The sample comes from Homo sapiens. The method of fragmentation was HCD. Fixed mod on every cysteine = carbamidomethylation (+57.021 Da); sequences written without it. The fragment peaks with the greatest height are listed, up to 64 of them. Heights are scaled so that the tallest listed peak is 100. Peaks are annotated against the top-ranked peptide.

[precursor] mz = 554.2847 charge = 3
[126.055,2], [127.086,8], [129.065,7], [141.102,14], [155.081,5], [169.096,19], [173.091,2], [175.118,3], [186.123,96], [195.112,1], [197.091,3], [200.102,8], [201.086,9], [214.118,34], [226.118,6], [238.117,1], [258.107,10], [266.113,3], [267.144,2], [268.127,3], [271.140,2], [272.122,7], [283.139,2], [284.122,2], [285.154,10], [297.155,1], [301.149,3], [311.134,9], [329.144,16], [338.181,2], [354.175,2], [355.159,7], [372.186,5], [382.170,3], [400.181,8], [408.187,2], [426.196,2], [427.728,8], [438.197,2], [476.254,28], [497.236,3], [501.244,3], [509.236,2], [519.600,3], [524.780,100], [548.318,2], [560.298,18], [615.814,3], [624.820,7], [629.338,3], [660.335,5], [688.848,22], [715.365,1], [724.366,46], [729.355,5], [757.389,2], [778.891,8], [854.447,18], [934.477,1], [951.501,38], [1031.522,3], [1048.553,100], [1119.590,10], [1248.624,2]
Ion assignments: {"501.244": "y3 +RYY", "629.338": "y4 +K", "757.389": "y5 +Q", "854.447": "y6 +P", "427.728": "y6^2", "951.501": "y7 +P", "476.254": "y7^2", "1048.553": "y8 +P", "524.780": "y8^2", "1119.590": "y9 +A", "560.298": "y9^2", "1248.624": "y10 +E", "624.820": "y10^2", "660.335": "y11^2 +A", "688.848": "y12^2 +G", "724.366": "y13^2 +A", "214.118": "b2 +NV", "285.154": "b3 +A", "934.477": "y7-NH3", "1031.522": "y8-NH3", "615.814": "y10-H2O^2", "715.365": "y13-H2O^2", "197.091": "b2-NH3", "267.144": "b3-H2O", "268.127": "b3-NH3", "186.123": "a2", "129.065": "internal AG", "141.102": "internal AP-CO", "169.096": "internal AP", "173.091": "internal AE-CO", "195.112": "internal PP", "200.102": "internal AGA", "201.086": "internal AE", "226.118": "internal PQ", "258.107": "internal GAE", "272.122": "internal AEA", "329.144": "internal AGAE", "548.318": "internal PPPQK"}
Peptide call: NVAGAEAPPPQKRYY
ID confidence: near certain
Elemental formula: C75H113N21O22
Cleavages seen: 11 of 14
Source protein: tRNA (guanine-N(7)-)-methyltransferase (METTL1, Q9UBP6)
Protein positions: 7-21
Protein's organism: Homo sapiens
Measured neutral mass: 1659.832 Da